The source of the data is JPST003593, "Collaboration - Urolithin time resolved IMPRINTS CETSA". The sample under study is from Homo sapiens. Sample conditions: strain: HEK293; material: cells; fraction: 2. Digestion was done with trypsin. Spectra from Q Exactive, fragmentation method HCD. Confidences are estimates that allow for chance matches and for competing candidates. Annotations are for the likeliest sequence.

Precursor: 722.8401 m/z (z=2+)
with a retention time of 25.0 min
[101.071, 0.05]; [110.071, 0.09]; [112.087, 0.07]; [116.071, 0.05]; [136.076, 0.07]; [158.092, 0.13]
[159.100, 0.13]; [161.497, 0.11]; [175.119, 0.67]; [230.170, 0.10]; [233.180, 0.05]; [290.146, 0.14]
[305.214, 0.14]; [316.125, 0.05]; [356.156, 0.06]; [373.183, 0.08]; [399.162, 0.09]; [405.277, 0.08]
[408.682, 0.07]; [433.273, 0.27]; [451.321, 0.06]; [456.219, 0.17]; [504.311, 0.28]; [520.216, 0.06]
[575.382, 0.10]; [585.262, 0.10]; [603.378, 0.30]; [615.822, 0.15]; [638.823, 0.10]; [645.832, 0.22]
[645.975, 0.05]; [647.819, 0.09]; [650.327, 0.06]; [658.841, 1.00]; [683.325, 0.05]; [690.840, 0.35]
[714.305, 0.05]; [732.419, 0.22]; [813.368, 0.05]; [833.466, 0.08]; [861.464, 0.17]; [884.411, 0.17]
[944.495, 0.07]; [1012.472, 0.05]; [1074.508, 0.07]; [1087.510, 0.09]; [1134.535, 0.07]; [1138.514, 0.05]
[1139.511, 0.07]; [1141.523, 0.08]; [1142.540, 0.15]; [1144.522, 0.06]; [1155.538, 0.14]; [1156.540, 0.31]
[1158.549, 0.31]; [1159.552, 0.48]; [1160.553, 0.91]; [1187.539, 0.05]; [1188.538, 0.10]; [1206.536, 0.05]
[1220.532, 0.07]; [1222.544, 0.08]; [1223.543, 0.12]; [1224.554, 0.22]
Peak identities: {"175.119": "y1 +R", "290.146": "y2 +D", "433.273": "b1 +[+304.2071]-Q", "504.311": "b2 +A", "603.378": "b3 +V", "732.419": "b4 +E", "861.464": "b5 +E", "1155.538": "b7 +M[+15.9949]M[+15.9949]", "158.092": "y1-NH3", "373.183": "y3-CH4SO", "520.216": "y4-CH4SO", "944.495": "b6-CH4SO", "1138.514": "b7-NH3", "405.277": "a1", "575.382": "a3", "833.466": "a5", "690.840": "precursor-CH4SO++", "101.071": "Imm-Q", "112.087": "Imm-R-NH3", "305.214": "intact tag", "1139.511": "b7-NH3 M+1"}
Peptide: [+304.2071]-QAVEEM[+15.9949]M[+15.9949]DR
Confidence in the match: 0.99
Modified residues: a TMTpro tag on the N-terminus, oxidation on M6 and oxidation on M7
Monoisotopic mass: 1443.6659 Da
Precursor mass error: -0.1 ppm
Share of listed intensity explained: 35%
Precursor neutral mass: 1443.666 Da
Order not shown by the fragments: none